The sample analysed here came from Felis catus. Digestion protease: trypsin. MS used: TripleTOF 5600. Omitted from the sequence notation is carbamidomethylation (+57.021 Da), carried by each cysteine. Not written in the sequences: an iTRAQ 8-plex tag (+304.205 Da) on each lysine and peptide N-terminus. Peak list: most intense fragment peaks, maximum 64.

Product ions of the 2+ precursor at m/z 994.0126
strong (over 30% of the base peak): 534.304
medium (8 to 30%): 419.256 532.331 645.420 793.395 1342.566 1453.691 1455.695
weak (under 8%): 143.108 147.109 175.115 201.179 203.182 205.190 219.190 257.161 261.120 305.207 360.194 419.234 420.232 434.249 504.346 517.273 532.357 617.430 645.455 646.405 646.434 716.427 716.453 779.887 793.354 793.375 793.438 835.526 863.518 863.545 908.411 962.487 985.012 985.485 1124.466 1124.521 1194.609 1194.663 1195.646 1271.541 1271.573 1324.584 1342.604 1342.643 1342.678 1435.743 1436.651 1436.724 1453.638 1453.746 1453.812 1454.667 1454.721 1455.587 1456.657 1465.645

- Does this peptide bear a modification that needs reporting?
  No.

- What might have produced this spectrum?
  NLIAFSEDGSDPYVR
Match confidence: near certain

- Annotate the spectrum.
  175.115 [y1]; 257.161 [y2-17]; 261.120 [internal PY]; 305.207 [intact tag]; 419.234 [y3-18]; 419.256 [b1]; 420.232 [y3-17]; 504.346 [a2]; 517.273 [y4-17]; 532.331 [b2]; 534.304 [y4]; 617.430 [a3]; 645.420 [b3]; 716.453 [b4]; 793.375 [y7]; 835.526 [a5]; 863.518 [b5]; 908.411 [y8]; 985.012 [precursor-18^2+]; 985.485 [precursor-17^2+]; 1124.466 [y10]; 1194.609 [b8]; 1271.541 [y11]; 1324.584 [y12-18]; 1342.604 [y12]; 1436.651 [b11-17]; 1453.691 [b11]; 1455.695 [y13]

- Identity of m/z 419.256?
  Ion: b1. m/z: 419.256. Corresponds to the first residue (N), charge 1+.

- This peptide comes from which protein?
  Extended synaptotagmin 2 (ESYT2, A0ABI7VRF6), residues 789 to 803.

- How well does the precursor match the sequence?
  The mass error is +5.3 ppm, as the calculated m/z is 994.0073.